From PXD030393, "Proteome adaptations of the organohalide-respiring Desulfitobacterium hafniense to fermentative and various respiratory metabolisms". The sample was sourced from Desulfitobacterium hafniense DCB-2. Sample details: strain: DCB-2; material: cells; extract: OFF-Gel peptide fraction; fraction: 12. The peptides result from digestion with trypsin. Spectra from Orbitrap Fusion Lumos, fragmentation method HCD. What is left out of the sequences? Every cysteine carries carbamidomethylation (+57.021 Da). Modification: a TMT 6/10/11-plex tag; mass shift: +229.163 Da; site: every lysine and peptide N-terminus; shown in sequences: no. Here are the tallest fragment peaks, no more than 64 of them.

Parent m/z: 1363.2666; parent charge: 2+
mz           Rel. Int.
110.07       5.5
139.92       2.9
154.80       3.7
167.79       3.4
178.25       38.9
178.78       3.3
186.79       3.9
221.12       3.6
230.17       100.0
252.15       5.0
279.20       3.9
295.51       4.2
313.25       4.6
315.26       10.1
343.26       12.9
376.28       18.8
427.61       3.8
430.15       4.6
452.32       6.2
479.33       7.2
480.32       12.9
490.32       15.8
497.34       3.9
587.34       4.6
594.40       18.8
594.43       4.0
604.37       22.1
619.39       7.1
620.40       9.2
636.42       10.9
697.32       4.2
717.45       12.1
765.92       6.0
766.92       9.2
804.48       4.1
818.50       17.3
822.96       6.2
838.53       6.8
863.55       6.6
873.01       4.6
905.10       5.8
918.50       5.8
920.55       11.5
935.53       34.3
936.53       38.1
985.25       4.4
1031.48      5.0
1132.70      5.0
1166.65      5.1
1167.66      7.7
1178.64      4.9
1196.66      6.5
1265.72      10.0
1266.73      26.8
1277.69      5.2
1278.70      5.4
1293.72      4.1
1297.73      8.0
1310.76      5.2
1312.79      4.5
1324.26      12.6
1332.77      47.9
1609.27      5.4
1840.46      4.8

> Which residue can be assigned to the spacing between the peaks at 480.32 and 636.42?
Observed difference: 156.10. Matching residue: arginine (R). Residue mass: 156.10.

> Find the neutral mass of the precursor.
2724.519 Da, found by subtracting 1.00728 from the m/z and multiplying the difference by 2.

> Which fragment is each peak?
y_1+: 376.28
y_2+: 490.32
y_3+: 604.37
y_4+: 717.45
y_5+: 818.50
b_1+: 343.26
b_2+: 480.32
b_3+: 636.42
b_6+: 935.53
b_10+: 1293.72
y_3-NH3+: 587.34
b_3-NH3+: 619.39
b_6-NH3+: 918.50
a_1+: 315.26
a_2+: 452.32
a_10+: 1265.72
immonium H: 110.07
tag ion: 230.17
b_6+ iso1: 936.53

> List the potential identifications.
IHRPSDTSAVGPM[+15.9949]LVTTLNNK (near certain, 99%)

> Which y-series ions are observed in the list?
y1, y2, y3, y4 and y5.